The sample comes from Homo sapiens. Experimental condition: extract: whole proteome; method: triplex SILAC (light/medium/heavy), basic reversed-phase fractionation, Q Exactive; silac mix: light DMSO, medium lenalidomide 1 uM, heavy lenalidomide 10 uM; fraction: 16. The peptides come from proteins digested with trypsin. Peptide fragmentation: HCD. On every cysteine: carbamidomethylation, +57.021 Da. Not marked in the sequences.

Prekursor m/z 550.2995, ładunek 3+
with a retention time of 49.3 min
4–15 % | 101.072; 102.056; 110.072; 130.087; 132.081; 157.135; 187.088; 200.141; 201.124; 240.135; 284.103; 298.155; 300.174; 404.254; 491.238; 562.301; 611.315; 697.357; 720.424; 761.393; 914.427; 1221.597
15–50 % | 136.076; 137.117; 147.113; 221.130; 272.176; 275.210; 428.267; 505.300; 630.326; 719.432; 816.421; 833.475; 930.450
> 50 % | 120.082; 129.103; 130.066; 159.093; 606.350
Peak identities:
imm(E): 102.056
y(1)-H2O: 129.103
y(1)-NH3: 130.087
y(1): 147.113
imm(W): 159.093
int(IS): 201.124
int(WI-CO): 272.176
y(2): 275.210
b(2)-NH3: 298.155
int(WI): 300.174
y(3): 404.254
b(3): 428.267
y(4): 505.300
y(5): 606.350
y(10)²⁺: 611.315
b(5): 630.326
y(6): 719.432
y(7): 833.475
b(7): 930.450
Ranking:
#1 KWISDWNLTTEKK (confidence 0.99)
Elemental formula: C76H117N19O22; Precursor error: +8.9 ppm; Cleavages seen: 9 of 12; Protein: Eukaryotic translation initiation factor 3 subunit M (EIF3M, Q7L2H7); Location: 149-161; Precursor neutral mass: 1647.877 Da